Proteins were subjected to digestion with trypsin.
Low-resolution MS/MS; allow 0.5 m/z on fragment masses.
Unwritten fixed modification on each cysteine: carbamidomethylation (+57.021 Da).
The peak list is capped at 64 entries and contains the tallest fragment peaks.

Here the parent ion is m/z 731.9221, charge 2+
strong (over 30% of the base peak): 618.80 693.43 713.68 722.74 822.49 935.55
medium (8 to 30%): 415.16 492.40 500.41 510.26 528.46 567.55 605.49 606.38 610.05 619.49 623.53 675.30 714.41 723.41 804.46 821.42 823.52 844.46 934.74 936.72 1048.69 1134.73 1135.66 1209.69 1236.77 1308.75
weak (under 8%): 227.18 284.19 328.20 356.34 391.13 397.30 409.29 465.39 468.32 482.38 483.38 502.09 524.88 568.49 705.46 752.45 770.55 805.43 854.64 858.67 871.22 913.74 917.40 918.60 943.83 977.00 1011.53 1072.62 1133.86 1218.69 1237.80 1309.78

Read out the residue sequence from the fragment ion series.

The precursor ion (m/z 731.9221, charge 2+) has a neutral mass of 1461.830 Da.

y series, C-terminal end first, starting from the mass of water plus a proton (19.018):
y? 492.40: +473.38 = an open gap
y? 606.38: +113.98 = N
y? 693.43: +87.05 = S
y? 822.49: +129.06 = E
y? 935.55: +113.06 = L/I
y? 1048.69: +113.14 = L/I
y? 1135.66: +86.97 = S
y? 1236.77: +101.11 = T
Beyond the last y ion, up to the whole peptide (MH+): 226.07 = maybe E + P, or L/I + L/I; order not shown

Stepping through the b ions from the N-terminus, beginning from a proton (1.007):
b2 227.18: +226.17 = maybe E + P, or L/I + L/I; order not shown
b3 328.20: +101.02 = T
b5 528.46: +200.26 = maybe A + E, or L/I + S, or T + V; order not shown
b7 770.55: +242.09 = maybe E + L/I, or K/Q + N; order not shown
b? 1072.62: +302.07 = an open gap
b? 1209.69: +137.07 = H
b? 1308.75: +99.06 = V
(MH+ - H2O) less the final b ion: 136.08 = an open gap

Given the precursor mass, the b ion at 1072.62 and the y ion at 492.40 break bonds that are 101.18 apart: T

These steps get as far as [226.17]TSLLESNTHV[136.08], leaving the gaps open. Mass does not tell L from I, so L stands for either.

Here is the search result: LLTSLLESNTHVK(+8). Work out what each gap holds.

- LL: calculated 226.168, observed 226.17
- K(+8): calculated 136.109, observed 136.08
Its calculated mass is 1461.828 Da, and the precursor gives 1461.830.

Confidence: 99%
Ions assigned:
227.18: b2
328.20: b3
397.30: b4-H2O
468.32: y8++
492.40: y4
500.41: a5
510.26: b5-H2O
524.88: y9++
528.46: b5
605.49: b11++
606.38: y5
610.05: y11-H2O++
618.80: y11++
623.53: b6-H2O
693.43: y6
722.74: prec-H2O++
752.45: b7-H2O
770.55: b7
804.46: y7-H2O
822.49: y7
823.52: y7 isotope
935.55: y8
936.72: y8 isotope
1048.69: y9
1072.62: b10
1135.66: y10
1209.69: b11
1218.69: y11-H2O
1236.77: y11
1237.80: y11 isotope
1308.75: b12
1309.78: b12 isotope